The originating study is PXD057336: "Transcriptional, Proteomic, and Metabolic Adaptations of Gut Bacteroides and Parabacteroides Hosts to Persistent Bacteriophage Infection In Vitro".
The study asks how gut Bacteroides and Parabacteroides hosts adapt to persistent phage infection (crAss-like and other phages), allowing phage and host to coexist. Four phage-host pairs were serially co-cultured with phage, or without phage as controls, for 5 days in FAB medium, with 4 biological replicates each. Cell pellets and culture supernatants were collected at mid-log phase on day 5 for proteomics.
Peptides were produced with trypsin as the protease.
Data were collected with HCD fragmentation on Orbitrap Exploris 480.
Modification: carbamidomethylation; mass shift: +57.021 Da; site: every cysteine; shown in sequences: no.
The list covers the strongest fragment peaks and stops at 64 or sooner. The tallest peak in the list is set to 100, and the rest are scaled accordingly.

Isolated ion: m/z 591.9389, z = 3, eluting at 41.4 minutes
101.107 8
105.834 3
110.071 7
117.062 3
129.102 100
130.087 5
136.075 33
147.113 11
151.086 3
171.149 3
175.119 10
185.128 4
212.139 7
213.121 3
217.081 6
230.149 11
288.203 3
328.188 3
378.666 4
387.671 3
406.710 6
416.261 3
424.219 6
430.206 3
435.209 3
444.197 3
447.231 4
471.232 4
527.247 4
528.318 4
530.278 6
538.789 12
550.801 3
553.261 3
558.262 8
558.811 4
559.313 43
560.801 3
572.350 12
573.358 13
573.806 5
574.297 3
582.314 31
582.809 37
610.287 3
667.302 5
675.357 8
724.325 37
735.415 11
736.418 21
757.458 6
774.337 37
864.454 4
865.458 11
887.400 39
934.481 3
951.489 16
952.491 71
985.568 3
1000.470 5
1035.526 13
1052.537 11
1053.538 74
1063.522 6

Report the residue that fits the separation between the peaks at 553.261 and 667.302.
The match is asparagine (N): gap 114.041, residue mass 114.043.

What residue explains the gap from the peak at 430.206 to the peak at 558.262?
A difference of 128.056 is observed; it matches glutamine (Q), residue mass 128.059.

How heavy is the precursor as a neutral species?
A neutral mass of 1772.795 Da follows from (m/z − 1.00728) × 3.

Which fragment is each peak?
147.113 y1 | 424.219 y4 | 553.261 y5 | 667.302 y6 | 724.325 y7 | 444.197 y8 2+ | 1000.470 y9 | 430.206 b4 | 558.262 b5 | 774.337 b7 | 387.671 b7 2+ | 129.102 y1-H2O | 130.087 y1-NH3 | 378.666 b7-H2O 2+ | 435.209 b8-H2O 2+ | 887.400 precursor 2+ | 101.107 imm K | 136.075 imm Y

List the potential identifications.
GRDTQTDLYGNEGGYK, 99%
Apparently also in the isolation window: KTSEYGVQLR, charge 2, m/z 590.82; its peaks: 175.119 y1 | 230.149 b2 | 288.203 y2 | 416.261 y3 | 572.350 y5 | 735.415 y6 | 864.454 y7 | 951.489 y8 | 1052.537 y9